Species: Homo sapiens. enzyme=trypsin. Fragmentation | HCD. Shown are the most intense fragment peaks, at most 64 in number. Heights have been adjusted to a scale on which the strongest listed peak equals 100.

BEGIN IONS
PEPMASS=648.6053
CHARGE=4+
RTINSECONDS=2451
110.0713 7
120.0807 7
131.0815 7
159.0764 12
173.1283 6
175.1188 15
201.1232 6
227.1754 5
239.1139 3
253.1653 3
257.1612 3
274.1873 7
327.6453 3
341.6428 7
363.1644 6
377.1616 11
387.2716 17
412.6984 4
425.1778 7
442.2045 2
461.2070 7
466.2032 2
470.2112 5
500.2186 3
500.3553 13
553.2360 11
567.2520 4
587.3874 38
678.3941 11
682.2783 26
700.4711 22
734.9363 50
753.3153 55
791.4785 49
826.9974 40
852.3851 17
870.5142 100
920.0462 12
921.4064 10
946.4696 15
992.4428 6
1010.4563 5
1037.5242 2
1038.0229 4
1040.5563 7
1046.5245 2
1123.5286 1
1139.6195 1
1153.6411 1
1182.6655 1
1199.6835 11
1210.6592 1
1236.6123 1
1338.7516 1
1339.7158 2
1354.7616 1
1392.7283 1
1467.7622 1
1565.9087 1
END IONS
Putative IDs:
1) DATHQEAVSALLRPC(+57.02)LELSLLVR (prob. 0.99)
Modified residues: carbamidomethylation on C15
Chemical formula: C112H191N33O35S
Monoisotopic mass: 2590.3901 Da
Precursor error: +0.8 ppm
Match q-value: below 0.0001
From protein: Protein scribble homolog (SCRIB, Q14160)
Measured neutral mass: 2590.392 Da
Order taken from the database: D1-H4, P14-E17
Fragment annotation: 870.5142 y15 2+; 753.3153 b7; 734.9363 y12 2+; 791.4785 y13 2+; 826.9974 y14 2+; 587.3874 y5; 682.2783 b6; 700.4711 y6; 387.2716 y3; 852.3851 b8; 175.1188 y1; 946.4696 b17 2+; 500.3553 y4; 920.0462 y16 2+; 159.0764 a2; 377.1616 b7 2+; 553.2360 b5; 1199.6835 y10; 678.3941 y11 2+; 921.4064 b9-H2O; 341.6428 b6 2+; 461.2070 b9-H2O 2+; 110.0713 immonium H; 425.1778 b4; 274.1873 y2; 992.4428 b10-H2O; 173.1283 int LS-CO; 201.1232 int LS; 470.2112 b9 2+; 227.1754 int LL; 1010.4563 b10; 1038.0229 b19-NH3 2+; 500.2186 int PC(+57.02)LE; 239.1139 int TH; 257.1612 y2-NH3; 466.2032 int HQEA; 1037.5242 b19-H2O 2+; 1046.5245 b19 2+; 1338.7516 y11-NH3; 1236.6123 b12; 1123.5286 b11; 1392.7283 b13